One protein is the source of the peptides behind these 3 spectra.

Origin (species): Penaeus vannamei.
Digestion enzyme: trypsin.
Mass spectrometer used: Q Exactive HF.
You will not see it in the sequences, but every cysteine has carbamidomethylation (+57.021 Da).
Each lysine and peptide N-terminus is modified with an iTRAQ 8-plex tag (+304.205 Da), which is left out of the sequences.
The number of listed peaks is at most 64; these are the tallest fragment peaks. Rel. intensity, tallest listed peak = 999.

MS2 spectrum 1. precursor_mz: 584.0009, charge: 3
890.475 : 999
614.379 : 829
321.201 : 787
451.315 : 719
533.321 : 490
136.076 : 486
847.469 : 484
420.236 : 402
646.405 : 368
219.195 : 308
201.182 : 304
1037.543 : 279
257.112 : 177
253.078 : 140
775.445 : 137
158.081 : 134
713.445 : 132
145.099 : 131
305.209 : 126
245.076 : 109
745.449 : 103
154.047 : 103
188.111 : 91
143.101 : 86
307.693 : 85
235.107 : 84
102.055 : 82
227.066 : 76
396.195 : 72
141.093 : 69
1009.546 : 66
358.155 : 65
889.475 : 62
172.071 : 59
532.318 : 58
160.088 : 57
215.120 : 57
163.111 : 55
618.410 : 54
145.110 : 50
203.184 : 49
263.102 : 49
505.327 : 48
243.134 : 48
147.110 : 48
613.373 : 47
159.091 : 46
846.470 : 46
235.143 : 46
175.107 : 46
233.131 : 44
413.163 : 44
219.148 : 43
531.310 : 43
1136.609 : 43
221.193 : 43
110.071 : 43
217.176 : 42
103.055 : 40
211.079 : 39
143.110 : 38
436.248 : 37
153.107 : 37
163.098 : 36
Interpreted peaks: imm E (102.055), imm Y (136.076), internal ED-H2O (227.066), internal DF-CO (235.107), internal LE (243.134), internal ED (245.076), internal DF (263.102), cleaved tag (305.209), y(2)(2+) (307.693), b(1) (420.236), y(1) (451.315), a(2) (505.327), b(2) (533.321), y(2) (614.379), a(3) (618.410), b(3) (646.405), y(3) (713.445), b(4) (775.445), b(5) (890.475), a(6) (1009.546), b(6) (1037.543), b(7) (1136.609)
Hits:
  DLLEDFVYK, very high, 99%

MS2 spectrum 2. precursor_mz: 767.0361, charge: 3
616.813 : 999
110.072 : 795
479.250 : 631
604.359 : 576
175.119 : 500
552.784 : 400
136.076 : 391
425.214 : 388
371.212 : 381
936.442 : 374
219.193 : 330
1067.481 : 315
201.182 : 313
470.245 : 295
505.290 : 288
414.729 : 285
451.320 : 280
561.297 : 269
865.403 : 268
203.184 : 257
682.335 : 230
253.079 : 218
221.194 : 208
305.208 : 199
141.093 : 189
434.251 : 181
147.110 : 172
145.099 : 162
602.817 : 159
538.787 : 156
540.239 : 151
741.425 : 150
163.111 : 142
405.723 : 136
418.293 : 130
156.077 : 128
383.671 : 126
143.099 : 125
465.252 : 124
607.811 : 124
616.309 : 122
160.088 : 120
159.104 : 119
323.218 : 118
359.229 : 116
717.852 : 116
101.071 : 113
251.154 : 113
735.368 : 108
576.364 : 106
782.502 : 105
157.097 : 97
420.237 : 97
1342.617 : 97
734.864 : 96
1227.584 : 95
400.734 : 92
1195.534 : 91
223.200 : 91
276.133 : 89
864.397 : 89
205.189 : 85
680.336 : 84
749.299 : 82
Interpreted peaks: imm Q (101.071), imm H (110.072), imm Y (136.076), y(1) (175.119), internal FQ (276.133), b(4)(2+) (371.212), y(6)(2+) (383.671), b(5)-H2O(2+) (405.723), b(5)(2+) (414.729), y(3) (425.214), b(1) (434.251), b(6)-H2O(2+) (470.245), b(6)(2+) (479.250), b(2) (505.290), y(4) (540.239), b(7)(2+) (552.784), a(3) (576.364), b(3) (604.359), b(8)-H2O(2+) (607.811), b(8)(2+) (616.813), b(9)(2+) (682.335), b(10)(2+) (717.852), b(4) (741.425), y(7) (865.403), y(8) (936.442), y(9) (1067.481), y(10) (1195.534), y(11) (1342.617)
Hits:
  EAVHSEFQMAVPEDSYR, very high, 99%

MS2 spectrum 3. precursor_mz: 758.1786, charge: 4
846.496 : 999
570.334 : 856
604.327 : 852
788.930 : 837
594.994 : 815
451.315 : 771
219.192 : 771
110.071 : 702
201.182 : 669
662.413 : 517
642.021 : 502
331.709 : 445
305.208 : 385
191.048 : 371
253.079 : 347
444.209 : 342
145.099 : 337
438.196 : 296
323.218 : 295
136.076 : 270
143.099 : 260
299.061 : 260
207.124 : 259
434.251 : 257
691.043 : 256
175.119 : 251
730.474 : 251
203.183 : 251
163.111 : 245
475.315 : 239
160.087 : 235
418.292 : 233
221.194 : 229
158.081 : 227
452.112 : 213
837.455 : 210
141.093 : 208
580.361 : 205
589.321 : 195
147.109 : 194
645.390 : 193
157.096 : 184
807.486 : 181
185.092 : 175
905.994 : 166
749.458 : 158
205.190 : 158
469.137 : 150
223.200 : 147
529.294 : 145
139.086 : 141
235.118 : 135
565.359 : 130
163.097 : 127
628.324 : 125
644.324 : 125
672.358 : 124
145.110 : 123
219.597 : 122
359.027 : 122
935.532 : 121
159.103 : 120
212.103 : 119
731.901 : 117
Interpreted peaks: imm H (110.071), internal PS-CO (157.096), internal PS (185.092), internal PH-CO (207.124), internal NP (212.103), internal PH (235.118), y(3)(2+) (331.709), b(1) (434.251), internal PPEN (438.196), y(1) (451.315), y(2) (565.359), b(4)(2+) (570.334), b(10)(3+) (604.327), b(11)(3+) (642.021), y(3)-NH3 (645.390), y(3) (662.413), b(12)(3+) (691.043), b(7)(2+) (731.901), b(8)(2+) (788.930), b(9)(2+) (837.455), y(5) (846.496), b(10)(2+) (905.994)
Hits:
  EWSKPPENPHLFIPSPNK, very high, 99%

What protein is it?
Nardilysin (C7M84_009199, A0A423T7L1).

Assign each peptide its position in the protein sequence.
EAVHSEFQMAVPEDSYR (167-183), EWSKPPENPHLFIPSPNK (501-518), DLLEDFVYK (701-709).

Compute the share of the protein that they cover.
44 of 1014 residues; coverage 4%.